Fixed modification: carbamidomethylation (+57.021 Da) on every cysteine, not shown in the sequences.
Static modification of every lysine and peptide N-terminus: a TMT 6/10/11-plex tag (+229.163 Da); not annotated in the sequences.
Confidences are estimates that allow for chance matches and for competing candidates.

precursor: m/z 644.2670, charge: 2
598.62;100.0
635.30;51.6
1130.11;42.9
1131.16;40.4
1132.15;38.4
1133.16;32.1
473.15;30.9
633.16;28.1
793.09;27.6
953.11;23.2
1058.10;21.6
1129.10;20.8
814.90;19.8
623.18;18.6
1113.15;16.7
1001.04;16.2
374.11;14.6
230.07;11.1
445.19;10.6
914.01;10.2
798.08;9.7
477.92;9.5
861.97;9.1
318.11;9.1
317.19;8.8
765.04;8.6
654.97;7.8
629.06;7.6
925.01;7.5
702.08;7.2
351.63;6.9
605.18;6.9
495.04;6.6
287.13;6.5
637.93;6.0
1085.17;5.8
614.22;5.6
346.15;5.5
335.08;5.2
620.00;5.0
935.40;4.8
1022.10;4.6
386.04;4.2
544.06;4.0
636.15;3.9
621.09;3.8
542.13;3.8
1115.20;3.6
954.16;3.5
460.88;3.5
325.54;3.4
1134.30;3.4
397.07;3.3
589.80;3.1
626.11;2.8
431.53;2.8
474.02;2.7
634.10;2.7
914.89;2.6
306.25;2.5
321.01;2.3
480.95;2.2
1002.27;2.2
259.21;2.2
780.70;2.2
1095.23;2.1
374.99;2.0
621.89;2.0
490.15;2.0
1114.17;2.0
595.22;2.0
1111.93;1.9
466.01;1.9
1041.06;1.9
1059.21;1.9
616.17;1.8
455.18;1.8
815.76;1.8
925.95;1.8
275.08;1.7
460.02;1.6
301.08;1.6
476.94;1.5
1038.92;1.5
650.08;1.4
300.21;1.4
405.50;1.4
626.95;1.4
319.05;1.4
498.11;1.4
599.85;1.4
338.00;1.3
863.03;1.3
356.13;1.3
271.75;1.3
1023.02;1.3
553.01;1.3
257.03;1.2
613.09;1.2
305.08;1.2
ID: GSVCCCCR
Certainty: confident
Modified residues: only the fixed ones | Monoisotopic mass: 1286.5191 Da | Explained intensity: 39% | Bonds covered: 7 of 7 | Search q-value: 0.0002 | Protein's organism: Mus musculus | Residues whose order the peaks leave open: none
Assigned peaks:
ion	m/z
b1	287.13
y2	335.08
b2	374.11
b2 isotope	374.99
a3	445.19
b3	473.15
b3 isotope	474.02
y3-NH3	477.92
y3	495.04
b4	633.16
b4 isotope	634.10
parent-H2O++	635.30
y4-NH3	637.93
y4	654.97
a5	765.04
b5	793.09
y5-NH3	798.08
y5	814.90
y5 isotope	815.76
y6	914.01
y6 isotope	914.89
b6	953.11
b6 isotope	954.16
y7	1001.04
a7	1085.17
b7-H2O	1095.23
b7	1113.15
b7 isotope	1114.17

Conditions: Organism of origin: Mus musculus. The digestion used trypsin. Fragmented using CID. Fragment tolerance: 0.5 m/z.